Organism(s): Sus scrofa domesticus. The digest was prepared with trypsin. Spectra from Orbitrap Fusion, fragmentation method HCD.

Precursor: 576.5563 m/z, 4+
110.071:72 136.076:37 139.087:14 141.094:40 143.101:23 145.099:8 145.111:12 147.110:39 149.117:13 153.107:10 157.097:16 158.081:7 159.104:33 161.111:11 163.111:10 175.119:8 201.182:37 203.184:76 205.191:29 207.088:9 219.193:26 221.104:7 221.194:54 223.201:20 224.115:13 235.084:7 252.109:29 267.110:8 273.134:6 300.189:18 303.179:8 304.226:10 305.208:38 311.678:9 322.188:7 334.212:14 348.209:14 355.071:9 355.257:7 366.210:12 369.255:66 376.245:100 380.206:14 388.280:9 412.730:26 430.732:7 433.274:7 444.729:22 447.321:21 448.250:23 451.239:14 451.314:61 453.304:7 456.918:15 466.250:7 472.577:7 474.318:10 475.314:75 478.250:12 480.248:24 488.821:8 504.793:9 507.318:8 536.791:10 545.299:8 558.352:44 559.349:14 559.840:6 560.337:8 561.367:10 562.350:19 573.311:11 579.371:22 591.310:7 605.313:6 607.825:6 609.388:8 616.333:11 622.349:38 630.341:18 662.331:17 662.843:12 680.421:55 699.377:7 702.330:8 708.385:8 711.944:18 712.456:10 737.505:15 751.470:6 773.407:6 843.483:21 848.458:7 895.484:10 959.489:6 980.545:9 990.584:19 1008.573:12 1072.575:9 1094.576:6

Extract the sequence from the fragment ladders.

The precursor, m/z 576.5563 with charge state 4+, has neutral mass 2302.196 Da.

y ions: C-terminus first, starting mass water plus a proton (19.018):
y1 451.314: +432.296 = K(+304.21)
y2 579.371: +128.057 = Q
y3 680.421: +101.050 = T
y4 843.483: +163.062 = Y
y5 980.545: +137.062 = H
y6 1094.576: +114.031 = N
Last y ion to whole peptide (MH+): 1208.63 = a gap (residues unknown)

b ladder from the N-terminus, baseline proton = 1.007:
b1 376.245: +375.238 = A with the terminal +304.21
b2 475.314: +99.069 = V
b3 622.349: +147.035 = M(+15.99)
b? 959.489: +337.140 = a gap (residues unknown)
b? 1072.575: +113.086 = L/I

b 1072.575 plus y 1094.576 differs from the neutral mass plus two protons by 137.06 = H

Result: (+304.21)-AVM(+15.99)<337.140>LHNHYTQK(+304.21), incomplete where a mass is shown. L stands for leucine or isoleucine, which have the same mass.

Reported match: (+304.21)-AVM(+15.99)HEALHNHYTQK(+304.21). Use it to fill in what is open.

337.140 Da is HEA, whose residues add up to 337.139.
Total: 2302.210 Da calculated, 2302.196 Da from the precursor.

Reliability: 0.99
Assigned peaks:
ion	m/z
y1	451.314
y2	579.371
y3	680.421
y4	843.483
y5	980.545
y6	1094.576
y7^2	616.333
y9^2	708.385
b1	376.245
b2	475.314
b3	622.349
b4^2	380.206
b5^2	444.729
b6	959.489
b6^2	480.248
b7	1072.575
b7^2	536.791
b8^2	605.313
b9^2	662.331
y2-H2O	561.367
y2-NH3	562.350
y7-NH3^2	607.825
y9-H2O^2	699.377
b3-CH4SO	558.352
b6-CH4SO	895.484
b7-CH4SO	1008.573
a2	447.321
internal ALH	322.188
imm. H	110.071
imm. Y	136.076